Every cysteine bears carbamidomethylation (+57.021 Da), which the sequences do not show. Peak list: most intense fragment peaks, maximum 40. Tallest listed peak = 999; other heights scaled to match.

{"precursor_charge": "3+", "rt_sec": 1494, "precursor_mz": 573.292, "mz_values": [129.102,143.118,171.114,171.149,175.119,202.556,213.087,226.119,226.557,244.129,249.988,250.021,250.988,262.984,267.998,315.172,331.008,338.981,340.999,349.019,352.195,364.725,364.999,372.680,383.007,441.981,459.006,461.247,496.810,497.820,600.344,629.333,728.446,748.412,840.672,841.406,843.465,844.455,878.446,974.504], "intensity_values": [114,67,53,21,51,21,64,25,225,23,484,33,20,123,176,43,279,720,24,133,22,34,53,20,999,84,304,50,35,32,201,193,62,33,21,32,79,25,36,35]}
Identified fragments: 175.119: y1; 461.247: y4; 629.333: y6; 315.172: y6++; 372.680: y7++; 841.406: y8; 748.412: b7; 974.504: b9
Peptide call: LQLHAGQEPDPATNAR (leaning)
Measured neutral mass: 1716.854 Da

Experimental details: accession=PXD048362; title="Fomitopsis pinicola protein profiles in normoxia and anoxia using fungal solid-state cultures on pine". The sample derives from Fomitopsis pinicola. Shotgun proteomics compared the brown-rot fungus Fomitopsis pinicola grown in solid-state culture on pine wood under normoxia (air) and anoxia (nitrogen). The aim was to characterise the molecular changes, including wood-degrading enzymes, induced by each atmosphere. Proteins were digested with trypsin. What were the spectra measured on? Orbitrap Exploris 480.